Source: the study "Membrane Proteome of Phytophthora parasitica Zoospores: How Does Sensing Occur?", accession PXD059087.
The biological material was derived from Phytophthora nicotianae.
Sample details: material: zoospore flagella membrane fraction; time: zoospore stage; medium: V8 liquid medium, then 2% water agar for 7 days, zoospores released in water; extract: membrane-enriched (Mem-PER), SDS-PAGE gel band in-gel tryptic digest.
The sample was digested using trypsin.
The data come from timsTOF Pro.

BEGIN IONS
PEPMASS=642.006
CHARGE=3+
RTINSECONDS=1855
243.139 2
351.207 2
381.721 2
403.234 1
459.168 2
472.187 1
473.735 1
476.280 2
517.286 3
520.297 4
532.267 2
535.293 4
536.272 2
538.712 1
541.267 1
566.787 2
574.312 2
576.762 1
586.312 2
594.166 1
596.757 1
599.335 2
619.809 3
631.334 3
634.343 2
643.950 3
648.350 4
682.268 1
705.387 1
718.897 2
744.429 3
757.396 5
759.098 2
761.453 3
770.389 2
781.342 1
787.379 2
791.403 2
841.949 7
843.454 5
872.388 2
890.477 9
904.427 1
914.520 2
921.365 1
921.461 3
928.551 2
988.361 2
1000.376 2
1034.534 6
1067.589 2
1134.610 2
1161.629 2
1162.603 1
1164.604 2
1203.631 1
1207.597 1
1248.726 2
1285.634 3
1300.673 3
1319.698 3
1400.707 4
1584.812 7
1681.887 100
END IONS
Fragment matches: y6 634.343, int. PALTHQ 648.350, y7 705.387, y14++ 757.396, b8 890.477, y9-NH3 904.427, y9 921.461, y10 1034.534, y11 1162.603, y13 1400.707, y15 1584.812, y16 1681.887
Assignment: ELPALTHQIESAVSTAEK, probability 99%
PTMs: none | Elemental formula: C83H138N22O30 | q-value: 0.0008 | Observed mass: 1922.996 Da